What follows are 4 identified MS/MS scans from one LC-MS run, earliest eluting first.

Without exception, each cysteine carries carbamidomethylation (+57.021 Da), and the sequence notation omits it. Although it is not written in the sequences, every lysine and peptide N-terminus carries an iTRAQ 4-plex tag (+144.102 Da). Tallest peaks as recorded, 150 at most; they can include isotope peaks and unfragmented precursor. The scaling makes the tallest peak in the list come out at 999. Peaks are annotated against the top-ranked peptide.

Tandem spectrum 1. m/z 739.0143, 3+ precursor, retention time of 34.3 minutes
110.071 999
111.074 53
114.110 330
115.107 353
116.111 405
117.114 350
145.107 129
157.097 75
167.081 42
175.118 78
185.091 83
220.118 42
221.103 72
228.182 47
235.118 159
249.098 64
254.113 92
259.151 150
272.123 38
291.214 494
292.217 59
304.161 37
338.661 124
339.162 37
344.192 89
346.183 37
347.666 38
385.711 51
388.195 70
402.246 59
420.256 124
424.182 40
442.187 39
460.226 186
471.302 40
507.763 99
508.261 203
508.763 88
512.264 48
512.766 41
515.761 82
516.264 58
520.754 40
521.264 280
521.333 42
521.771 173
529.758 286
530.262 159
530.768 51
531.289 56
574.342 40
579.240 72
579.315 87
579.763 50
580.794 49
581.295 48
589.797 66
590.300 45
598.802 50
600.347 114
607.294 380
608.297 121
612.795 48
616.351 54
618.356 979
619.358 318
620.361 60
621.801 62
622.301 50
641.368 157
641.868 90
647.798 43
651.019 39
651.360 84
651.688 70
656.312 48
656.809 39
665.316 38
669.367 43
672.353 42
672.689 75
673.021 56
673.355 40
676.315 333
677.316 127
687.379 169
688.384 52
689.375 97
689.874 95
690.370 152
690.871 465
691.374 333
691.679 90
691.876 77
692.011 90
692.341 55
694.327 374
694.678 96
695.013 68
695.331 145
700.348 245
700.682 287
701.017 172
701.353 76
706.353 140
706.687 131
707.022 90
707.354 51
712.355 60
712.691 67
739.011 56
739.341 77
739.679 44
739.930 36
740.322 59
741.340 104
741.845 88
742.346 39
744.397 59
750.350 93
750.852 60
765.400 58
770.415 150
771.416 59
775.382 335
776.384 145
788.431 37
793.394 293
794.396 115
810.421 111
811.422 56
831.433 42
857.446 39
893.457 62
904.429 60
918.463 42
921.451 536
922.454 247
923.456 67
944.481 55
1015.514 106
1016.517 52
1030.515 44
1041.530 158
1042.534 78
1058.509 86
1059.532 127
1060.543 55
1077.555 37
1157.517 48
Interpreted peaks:
* 291.214 = y1 +K
* 420.256 = y2 +E
* 618.356 = y4 +PT
* 1157.517 = y9
* 647.798 = y10^2 +H
* 259.151 = b1 +N
* 346.183 = b2 +S
* 460.226 = b3 +N
* 607.294 = b4 +F
* 694.327 = b5 +S
* 793.394 = b6 +V
* 921.451 = b7 +Q
* 1058.509 = b8 +H
* 529.758 = b8^2
* 621.801 = b10^2 +PS
* 665.316 = b11^2 +S
* 402.246 = y2-H2O
* 600.347 = y4-H2O
* 687.379 = y5-H3PO4
* 344.192 = y5-H3PO4^2
* 788.431 = y6-H3PO4
* 1059.532 = y9-H3PO4
* 598.802 = y10-H3PO4^2
* 676.315 = b5-H2O
* 775.382 = b6-H2O
* 904.429 = b7-NH3
* 520.754 = b8-H2O^2
* 612.795 = b10-H2O^2
* 656.312 = b11-H2O^2
* 750.350 = b13-H3PO4^2
* 765.400 = a6
* 893.457 = a7
* 1030.515 = a8
* 706.353 = p-H3PO4^3
* 739.011 = p^3
* 157.097 = PS-CO internal
* 167.081 = PS-H2O internal
* 185.091 = PS internal
* 235.118 = HP internal
* 254.113 = PSS-H2O internal
* 272.123 = PSS internal
* 110.071 = immonium H
* 145.107 = cleaved tag
* 114.110 = reporter ion
* 115.107 = reporter ion
* 116.111 = reporter ion
* 117.114 = reporter ion
* 111.074 = immonium H 13C
* 292.217 = y1 13C
* 530.262 = b8^2 13C
* 530.768 = b8^2 13C2
* 608.297 = b4 13C
* 619.358 = y4 13C
* 620.361 = y4 13C2
* 622.301 = b10^2 13C
* 656.809 = b11-H2O^2 13C
* 677.316 = b5-H2O 13C
* 688.384 = y5-H3PO4 13C
* 695.331 = b5 13C
* 706.687 = p-H3PO4^3 13C
* 707.022 = p-H3PO4^3 13C2
* 707.354 = p-H3PO4^3 13C3
* 739.341 = p^3 13C
* 739.679 = p^3 13C2
* 750.852 = b13-H3PO4^2 13C
* 776.384 = b6-H2O 13C
* 794.396 = b6 13C
* 922.454 = b7 13C
* 923.456 = b7 13C2
* 1060.543 = y9-H3PO4 13C
Peptide: NSNFSVQHPSSTS[+79.9663]PTEK
P(correct): 0.90
Alternatives: NSNFSVQHPS[+79.9663]STSPTEK (0.05)
The doubt is over which residue is modified.
Formula: C85[13C]6H144N25[15N]2O35P; Precursor error: +0.6 ppm; Source protein: DNA excision repair protein ERCC-6 (ERCC6, Q03468); Measured neutral mass: 2214.021 Da

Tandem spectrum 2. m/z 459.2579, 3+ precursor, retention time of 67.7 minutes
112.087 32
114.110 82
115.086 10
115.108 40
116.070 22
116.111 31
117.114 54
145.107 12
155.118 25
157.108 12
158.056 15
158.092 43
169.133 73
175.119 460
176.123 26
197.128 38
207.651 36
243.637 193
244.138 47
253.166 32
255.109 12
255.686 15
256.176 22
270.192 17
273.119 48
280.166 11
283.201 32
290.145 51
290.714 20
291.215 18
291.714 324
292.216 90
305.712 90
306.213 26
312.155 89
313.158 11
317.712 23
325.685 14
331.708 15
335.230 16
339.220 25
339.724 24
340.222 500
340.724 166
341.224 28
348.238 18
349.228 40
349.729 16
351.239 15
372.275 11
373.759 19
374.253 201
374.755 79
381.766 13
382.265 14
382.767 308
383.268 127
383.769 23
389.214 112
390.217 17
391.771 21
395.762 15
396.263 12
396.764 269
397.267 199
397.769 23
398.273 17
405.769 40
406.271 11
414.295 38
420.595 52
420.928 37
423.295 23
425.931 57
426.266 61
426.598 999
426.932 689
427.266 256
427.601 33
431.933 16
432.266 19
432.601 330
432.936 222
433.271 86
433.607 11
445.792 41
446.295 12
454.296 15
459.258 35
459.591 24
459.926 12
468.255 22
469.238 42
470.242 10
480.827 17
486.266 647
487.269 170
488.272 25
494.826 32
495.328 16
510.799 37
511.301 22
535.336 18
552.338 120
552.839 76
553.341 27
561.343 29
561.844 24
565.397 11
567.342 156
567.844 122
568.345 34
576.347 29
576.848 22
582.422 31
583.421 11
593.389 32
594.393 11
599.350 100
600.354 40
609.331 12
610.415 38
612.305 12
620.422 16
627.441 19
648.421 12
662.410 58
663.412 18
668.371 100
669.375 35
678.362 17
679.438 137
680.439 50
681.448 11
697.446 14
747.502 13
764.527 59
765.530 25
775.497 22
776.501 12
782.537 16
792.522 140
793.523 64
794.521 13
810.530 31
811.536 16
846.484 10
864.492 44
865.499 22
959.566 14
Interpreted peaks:
* 175.119 = y1 +R
* 290.145 = y2 +D
* 389.214 = y3 +V
* 486.266 = y4 +P
* 243.637 = y4^2
* 599.350 = y5 +L
* 414.295 = b2 +IR
* 207.651 = b2^2
* 256.176 = b3^2 +P
* 610.415 = b4 +V
* 305.712 = b4^2
* 157.108 = y1-H2O
* 158.092 = y1-NH3
* 273.119 = y2-NH3
* 468.255 = y4-H2O
* 469.238 = y4-NH3
* 668.371 = y6-H3PO4
* 864.492 = y8-H3PO4
* 510.799 = y9-H3PO4^2
* 593.389 = b4-NH3
* 679.438 = b5-H3PO4
* 340.222 = b5-H3PO4^2
* 792.522 = b6-H3PO4
* 396.764 = b6-H3PO4^2
* 494.826 = b8-H3PO4^2
* 552.338 = b9-H3PO4^2
* 582.422 = a4
* 426.598 = p-H3PO4^3
* 459.258 = p^3
* 169.133 = PV-CO internal
* 197.128 = PV internal
* 312.155 = PVD internal
* 112.087 = immonium R-NH3
* 145.107 = cleaved tag
* 114.110 = reporter ion
* 115.108 = reporter ion
* 116.111 = reporter ion
* 117.114 = reporter ion
* 176.123 = y1 13C
* 244.138 = y4^2 13C
* 306.213 = b4^2 13C
* 313.158 = PVD internal 13C
* 340.724 = b5-H3PO4^2 13C
* 341.224 = b5-H3PO4^2 13C2
* 390.217 = y3 13C
* 397.267 = b6-H3PO4^2 13C
* 397.769 = b6-H3PO4^2 13C2
* 398.273 = b6-H3PO4^2 13C3
* 426.932 = p-H3PO4^3 13C
* 427.266 = p-H3PO4^3 13C2
* 427.601 = p-H3PO4^3 13C3
* 459.591 = p^3 13C
* 459.926 = p^3 13C2
* 470.242 = y4-NH3 13C
* 487.269 = y4 13C
* 488.272 = y4 13C2
* 495.328 = b8-H3PO4^2 13C
* 511.301 = y9-H3PO4^2 13C
* 552.839 = b9-H3PO4^2 13C
* 553.341 = b9-H3PO4^2 13C2
* 583.421 = a4 13C
* 594.393 = b4-NH3 13C
* 600.354 = y5 13C
* 669.375 = y6-H3PO4 13C
* 680.439 = b5-H3PO4 13C
* 681.448 = b5-H3PO4 13C2
* 793.523 = b6-H3PO4 13C
* 794.521 = b6-H3PO4 13C2
* 865.499 = y8-H3PO4 13C
Peptide: IRPVS[+79.9663]LPVDR
P(correct): 0.99
Formula: C55[13C]3H103N17[15N]O18P; Precursor error: +0.9 ppm; Source protein: Rho GTPase-activating protein 29 (ARHGAP29, Q52LW3); Measured neutral mass: 1374.752 Da

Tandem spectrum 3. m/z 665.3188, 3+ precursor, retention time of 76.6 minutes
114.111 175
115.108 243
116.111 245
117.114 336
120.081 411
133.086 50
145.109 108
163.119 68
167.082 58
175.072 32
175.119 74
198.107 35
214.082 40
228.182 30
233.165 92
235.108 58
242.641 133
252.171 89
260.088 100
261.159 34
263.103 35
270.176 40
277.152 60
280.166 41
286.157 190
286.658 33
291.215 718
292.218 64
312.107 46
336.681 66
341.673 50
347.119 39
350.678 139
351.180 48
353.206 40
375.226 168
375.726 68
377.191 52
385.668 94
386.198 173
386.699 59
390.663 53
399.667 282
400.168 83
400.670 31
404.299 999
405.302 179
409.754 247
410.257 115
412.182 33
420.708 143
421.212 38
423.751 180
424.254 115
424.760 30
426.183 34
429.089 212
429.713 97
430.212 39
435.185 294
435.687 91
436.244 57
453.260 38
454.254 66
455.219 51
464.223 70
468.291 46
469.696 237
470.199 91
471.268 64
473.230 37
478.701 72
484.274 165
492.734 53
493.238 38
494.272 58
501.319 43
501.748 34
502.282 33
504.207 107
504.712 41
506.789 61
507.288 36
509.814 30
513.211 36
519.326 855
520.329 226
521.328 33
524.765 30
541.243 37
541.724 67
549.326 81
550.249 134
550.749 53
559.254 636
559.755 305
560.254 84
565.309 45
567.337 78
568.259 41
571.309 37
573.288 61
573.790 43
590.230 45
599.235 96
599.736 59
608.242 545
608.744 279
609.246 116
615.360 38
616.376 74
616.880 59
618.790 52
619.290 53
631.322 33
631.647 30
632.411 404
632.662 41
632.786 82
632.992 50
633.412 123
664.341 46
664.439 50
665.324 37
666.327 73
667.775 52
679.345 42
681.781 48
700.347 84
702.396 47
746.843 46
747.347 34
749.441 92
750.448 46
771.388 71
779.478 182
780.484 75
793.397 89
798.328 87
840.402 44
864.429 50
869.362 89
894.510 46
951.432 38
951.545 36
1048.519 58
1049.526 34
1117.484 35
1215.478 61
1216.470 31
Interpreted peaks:
* 291.215 = y1 +K
* 404.299 = y2 +L
* 519.326 = y3 +D
* 632.411 = y4 +L
* 779.478 = y5 +F
* 894.510 = y6 +D
* 798.328 = b5
* 399.667 = b5^2
* 869.362 = b6 +A
* 435.185 = b6^2
* 478.701 = b7^2 +S
* 1215.478 = b10 +SGD
* 608.242 = b10^2
* 681.781 = b11^2 +F
* 501.319 = y3-H2O
* 484.274 = b3-H3PO4
* 242.641 = b3-H3PO4^2
* 571.309 = b4-H3PO4
* 286.157 = b4-H3PO4^2
* 700.347 = b5-H3PO4
* 350.678 = b5-H3PO4^2
* 390.663 = b5-H2O^2
* 771.388 = b6-H3PO4
* 386.198 = b6-H3PO4^2
* 426.183 = b6-H2O^2
* 429.713 = b7-H3PO4^2
* 469.696 = b7-H2O^2
* 473.230 = b8-H3PO4^2
* 513.211 = b8-H2O^2
* 541.724 = b9-H2O^2
* 559.254 = b10-H3PO4^2
* 599.235 = b10-H2O^2
* 632.786 = b11-H3PO4^2
* 746.843 = b13-H3PO4^2
* 632.662 = p-H3PO4^3
* 665.324 = p^3
* 175.072 = SS internal
* 233.165 = FL-CO internal
* 235.108 = DF-CO internal
* 260.088 = SGD internal
* 261.159 = FL internal
* 263.103 = DF internal
* 347.119 = SSGD internal
* 120.081 = immonium F
* 145.109 = cleaved tag
* 114.111 = reporter ion
* 115.108 = reporter ion
* 116.111 = reporter ion
* 117.114 = reporter ion
* 286.658 = b4-H3PO4^2 13C
* 292.218 = y1 13C
* 351.180 = b5-H3PO4^2 13C
* 386.699 = b6-H3PO4^2 13C
* 400.168 = b5^2 13C
* 400.670 = b5^2 13C2
* 405.302 = y2 13C
* 430.212 = b7-H3PO4^2 13C
* 435.687 = b6^2 13C
* 470.199 = b7-H2O^2 13C
* 520.329 = y3 13C
* 521.328 = y3 13C2
* 559.755 = b10-H3PO4^2 13C
* 560.254 = b10-H3PO4^2 13C2
* 599.736 = b10-H2O^2 13C
* 608.744 = b10^2 13C
* 609.246 = b10^2 13C2
* 632.992 = p-H3PO4^3 13C
* 747.347 = b13-H3PO4^2 13C
* 780.484 = y5 13C
* 1216.470 = b10 13C
Peptide: RNS[+79.9663]SEASSGDFLDLK
P(correct): 0.98
Formula: C75[13C]6H133N22[15N]2O32P; Precursor error: -2.6 ppm; Source protein: Jupiter microtubule associated homolog 1 (JPT1, Q9UK76); Measured neutral mass: 1992.935 Da

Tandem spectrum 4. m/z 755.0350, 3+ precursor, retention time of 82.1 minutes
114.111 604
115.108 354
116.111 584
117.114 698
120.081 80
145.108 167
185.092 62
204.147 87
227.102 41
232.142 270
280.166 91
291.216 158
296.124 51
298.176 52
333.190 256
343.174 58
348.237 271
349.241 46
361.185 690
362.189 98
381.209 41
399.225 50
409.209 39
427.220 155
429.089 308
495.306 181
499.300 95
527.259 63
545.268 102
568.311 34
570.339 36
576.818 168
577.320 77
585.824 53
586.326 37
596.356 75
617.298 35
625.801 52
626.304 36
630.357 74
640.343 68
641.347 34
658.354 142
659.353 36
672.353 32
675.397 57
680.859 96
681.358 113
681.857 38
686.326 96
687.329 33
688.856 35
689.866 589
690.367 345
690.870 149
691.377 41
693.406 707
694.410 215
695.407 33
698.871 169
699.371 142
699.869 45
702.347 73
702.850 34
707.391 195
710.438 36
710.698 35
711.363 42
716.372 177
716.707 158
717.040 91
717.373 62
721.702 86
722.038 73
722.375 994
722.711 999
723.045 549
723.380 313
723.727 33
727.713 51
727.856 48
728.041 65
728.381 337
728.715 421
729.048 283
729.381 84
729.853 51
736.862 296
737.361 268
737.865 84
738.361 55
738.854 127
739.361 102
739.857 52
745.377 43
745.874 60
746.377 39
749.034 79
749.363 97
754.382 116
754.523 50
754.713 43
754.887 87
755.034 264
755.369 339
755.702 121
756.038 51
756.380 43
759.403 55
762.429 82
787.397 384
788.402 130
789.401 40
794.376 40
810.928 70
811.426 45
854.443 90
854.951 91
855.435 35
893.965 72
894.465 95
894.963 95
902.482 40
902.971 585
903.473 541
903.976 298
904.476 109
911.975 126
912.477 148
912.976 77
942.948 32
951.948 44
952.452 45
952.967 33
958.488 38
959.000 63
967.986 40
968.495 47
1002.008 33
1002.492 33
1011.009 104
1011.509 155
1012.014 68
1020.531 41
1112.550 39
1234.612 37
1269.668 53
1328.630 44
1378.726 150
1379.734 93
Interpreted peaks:
* 291.216 = y1 +K
* 348.237 = y2 +G
* 495.306 = y3 +F
* 596.356 = y4 +T
* 693.406 = y5 +P
* 625.801 = y9^2
* 738.854 = y11^2 +PE
* 232.142 = b1 +S
* 361.185 = b2 +E
* 545.268 = b4 +PS
* 658.354 = b5 +L
* 787.397 = b6 +E
* 702.347 = b11^2
* 675.397 = y5-H2O
* 762.429 = y6-H3PO4
* 576.818 = y9-H3PO4^2
* 617.298 = y9-NH3^2
* 1378.726 = y11-H3PO4
* 689.866 = y11-H3PO4^2
* 729.853 = y11-H2O^2
* 794.376 = y12-H2O^2
* 810.928 = y13-H3PO4^2
* 854.443 = y14-H3PO4^2
* 902.971 = y15-H3PO4^2
* 942.948 = y15-H2O^2
* 343.174 = b2-H2O
* 527.259 = b4-H2O
* 640.343 = b5-H2O
* 736.862 = b12-H3PO4^2
* 204.147 = a1
* 333.190 = a2
* 630.357 = a5
* 759.403 = a6
* 722.375 = p-H3PO4^3
* 749.034 = p-H2O^3
* 755.034 = p^3
* 185.092 = PS internal
* 227.102 = EP internal
* 280.166 = PSL-H2O internal
* 298.176 = PSL internal
* 427.220 = EPSL internal
* 120.081 = immonium F
* 145.108 = cleaved tag
* 114.111 = reporter ion
* 115.108 = reporter ion
* 116.111 = reporter ion
* 117.114 = reporter ion
* 349.241 = y2 13C
* 362.189 = b2 13C
* 577.320 = y9-H3PO4^2 13C
* 626.304 = y9^2 13C
* 641.347 = b5-H2O 13C
* 659.353 = b5 13C
* 690.367 = y11-H3PO4^2 13C
* 690.870 = y11-H3PO4^2 13C2
* 691.377 = y11-H3PO4^2 13C3
* 694.410 = y5 13C
* 695.407 = y5 13C2
* 702.850 = b11^2 13C
* 722.711 = p-H3PO4^3 13C
* 723.045 = p-H3PO4^3 13C2
* 723.380 = p-H3PO4^3 13C3
* 737.361 = b12-H3PO4^2 13C
* 737.865 = b12-H3PO4^2 13C2
* 738.361 = b12-H3PO4^2 13C3
* 739.361 = y11^2 13C
* 739.857 = y11^2 13C2
* 749.363 = p-H2O^3 13C
* 755.369 = p^3 13C
* 755.702 = p^3 13C2
* 756.038 = p^3 13C3
* 788.402 = b6 13C
* 789.401 = b6 13C2
* 811.426 = y13-H3PO4^2 13C
* 854.951 = y14-H3PO4^2 13C
* 903.473 = y15-H3PO4^2 13C
* 903.976 = y15-H3PO4^2 13C2
* 904.476 = y15-H3PO4^2 13C3
* 1379.734 = y11-H3PO4 13C
Peptide: SEPSLEPESFRS[+79.9663]PTFGK
P(correct): 0.90
Alternatives: SEPSLEPES[+79.9663]FRSPTFGK (0.05)
The doubt is over which residue is modified.
Formula: C92[13C]6H152N23[15N]2O34P; Precursor error: +0.8 ppm; Source protein: Palmitoyltransferase ZDHHC5 (ZDHHC5, Q9C0B5); Measured neutral mass: 2262.083 Da

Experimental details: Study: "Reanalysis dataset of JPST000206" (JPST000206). Sample organism: Homo sapiens. Sample conditions: strain: HCT116; material: cells; extract: IMAC phosphopeptide enrichment; itraq mix: metastatic clone (116, 117) and non-metastatic parent clone (114, 115). Digestion protease: trypsin. The instrument in this experiment was LTQ Orbitrap Velos.